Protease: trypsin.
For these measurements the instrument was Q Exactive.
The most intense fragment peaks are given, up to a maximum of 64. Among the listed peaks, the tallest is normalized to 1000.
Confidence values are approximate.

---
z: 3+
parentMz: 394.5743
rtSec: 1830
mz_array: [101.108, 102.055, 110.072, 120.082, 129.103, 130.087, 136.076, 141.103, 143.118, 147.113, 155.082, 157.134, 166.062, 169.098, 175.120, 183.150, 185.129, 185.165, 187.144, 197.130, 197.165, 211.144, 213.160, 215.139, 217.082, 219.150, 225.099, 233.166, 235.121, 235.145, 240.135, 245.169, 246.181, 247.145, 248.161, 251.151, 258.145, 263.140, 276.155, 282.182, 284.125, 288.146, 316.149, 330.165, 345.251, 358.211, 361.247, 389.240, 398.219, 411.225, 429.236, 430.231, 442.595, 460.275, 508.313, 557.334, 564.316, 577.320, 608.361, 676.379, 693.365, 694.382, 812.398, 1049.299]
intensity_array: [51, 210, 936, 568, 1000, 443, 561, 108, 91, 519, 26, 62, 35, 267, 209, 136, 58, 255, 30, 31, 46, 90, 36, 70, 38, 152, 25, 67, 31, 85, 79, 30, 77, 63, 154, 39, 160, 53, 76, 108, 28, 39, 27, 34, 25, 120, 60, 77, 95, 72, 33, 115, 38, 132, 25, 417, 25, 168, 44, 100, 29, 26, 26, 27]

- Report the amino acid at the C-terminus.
  Lysine, K.

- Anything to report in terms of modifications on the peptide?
  No modification to report.

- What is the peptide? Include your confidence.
    KVFIHPALEK | firm, 99%

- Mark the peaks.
  129.103  y1-H2O
110.072  imm(H)
120.082  imm(F)
147.113  y1
130.087  y1-NH3
557.334  y5
169.098  int. PA
102.055  imm(E)
258.145  y2-H2O
219.150  int. VF-CO
460.275  y4
358.211  b3-NH3
141.103  int. PA-CO
282.182  int. PAL
676.379  y6-H2O
398.219  int. FIH
211.144  b2-NH3
389.240  y3
276.155  y2
411.225  int. PALE
247.145  int. VF
157.134  int. AL-CO
185.129  int. AL
101.108  a1
608.361  b5-NH3
251.151  int. IH
235.121  int. HP
694.382  y6

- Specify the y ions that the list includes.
  y1, y2, y3, y4, y5 and y6.

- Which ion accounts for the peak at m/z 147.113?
  Assignment for m/z 147.113: y1, i.e. the last residue (K), charge 1+.

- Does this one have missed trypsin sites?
  1 missed, following K1.